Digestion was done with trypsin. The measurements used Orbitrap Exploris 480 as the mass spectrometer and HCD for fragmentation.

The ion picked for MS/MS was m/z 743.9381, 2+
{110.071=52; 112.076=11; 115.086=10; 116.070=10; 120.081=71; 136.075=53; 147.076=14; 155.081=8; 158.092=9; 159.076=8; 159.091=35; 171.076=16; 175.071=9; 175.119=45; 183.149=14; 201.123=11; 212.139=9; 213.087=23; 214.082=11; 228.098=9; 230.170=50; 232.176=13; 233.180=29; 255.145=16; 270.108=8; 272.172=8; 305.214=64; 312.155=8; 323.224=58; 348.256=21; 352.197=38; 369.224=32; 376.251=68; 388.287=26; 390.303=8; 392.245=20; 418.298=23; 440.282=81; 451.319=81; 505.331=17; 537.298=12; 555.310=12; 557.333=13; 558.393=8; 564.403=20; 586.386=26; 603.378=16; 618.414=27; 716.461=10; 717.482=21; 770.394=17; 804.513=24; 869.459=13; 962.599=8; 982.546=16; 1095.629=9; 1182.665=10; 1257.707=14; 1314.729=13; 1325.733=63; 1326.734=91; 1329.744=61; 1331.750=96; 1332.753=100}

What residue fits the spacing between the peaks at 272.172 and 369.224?
The interval measures 97.052 and matches proline (P), residue mass 97.053.

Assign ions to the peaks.
175.119 y1, 272.172 y2, 369.224 y3, 770.394 y6, 869.459 y7, 982.546 y8, 1095.629 y9, 392.245 b1, 505.331 b2, 618.414 b3, 717.482 b4, 804.513 b5, 158.092 y1-NH3, 255.145 y2-NH3, 352.197 y3-NH3, 159.091 W immonium, 305.214 tag ion

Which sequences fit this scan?
[TMTpro]-SLLVSWQPPR
Match probability: 99%
Could also be: none found

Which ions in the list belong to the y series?
y1, y2, y3, y6, y7, y8 and y9.